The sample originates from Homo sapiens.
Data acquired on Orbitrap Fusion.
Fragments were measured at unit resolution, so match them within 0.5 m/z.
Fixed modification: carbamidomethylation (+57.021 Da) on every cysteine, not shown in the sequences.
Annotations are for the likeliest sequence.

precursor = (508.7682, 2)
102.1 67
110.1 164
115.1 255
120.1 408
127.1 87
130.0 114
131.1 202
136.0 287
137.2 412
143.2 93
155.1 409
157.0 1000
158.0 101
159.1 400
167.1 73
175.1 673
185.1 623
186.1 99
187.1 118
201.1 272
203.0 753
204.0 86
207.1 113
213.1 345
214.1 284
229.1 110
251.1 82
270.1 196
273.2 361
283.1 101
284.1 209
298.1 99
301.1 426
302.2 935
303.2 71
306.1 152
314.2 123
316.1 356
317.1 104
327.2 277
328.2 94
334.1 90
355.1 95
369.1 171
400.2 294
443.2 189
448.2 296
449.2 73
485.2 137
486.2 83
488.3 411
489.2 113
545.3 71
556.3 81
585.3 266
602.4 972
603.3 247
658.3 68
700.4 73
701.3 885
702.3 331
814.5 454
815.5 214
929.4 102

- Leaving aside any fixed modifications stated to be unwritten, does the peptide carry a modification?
  Yes. Mods: a heavy SILAC label on K8.

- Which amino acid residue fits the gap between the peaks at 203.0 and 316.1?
  The gap equals 113.1 and corresponds to leucine or isoleucine (L/I), which has a residue mass of 113.1.

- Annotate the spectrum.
  immonium F at 120.1 | y1-H2O at 137.2 | y1 at 155.1 | immonium W at 159.1 | a2 at 175.1 | b2-H2O at 185.1 | b2 at 203.0 | y2-H2O at 284.1 | b3-H2O at 298.1 | y2 at 302.2 | b3 at 316.1 | y3 at 488.3 | y3 iso1 at 489.2 | y4 at 602.4 | y4 iso1 at 603.3 | y5 at 701.3 | y5 iso1 at 702.3 | y6 at 814.5 | y6 iso1 at 815.5 | y7 at 929.4

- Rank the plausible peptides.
  SDLVNWFK[Label:13C(6)15N(2)] - 0.99

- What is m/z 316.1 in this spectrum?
  m/z 316.1, ion b3, the first 3 residues (SDL), charge 1+.

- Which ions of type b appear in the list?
  b2 and b3.

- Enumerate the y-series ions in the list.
  y1, y2, y3, y4, y5, y6 and y7.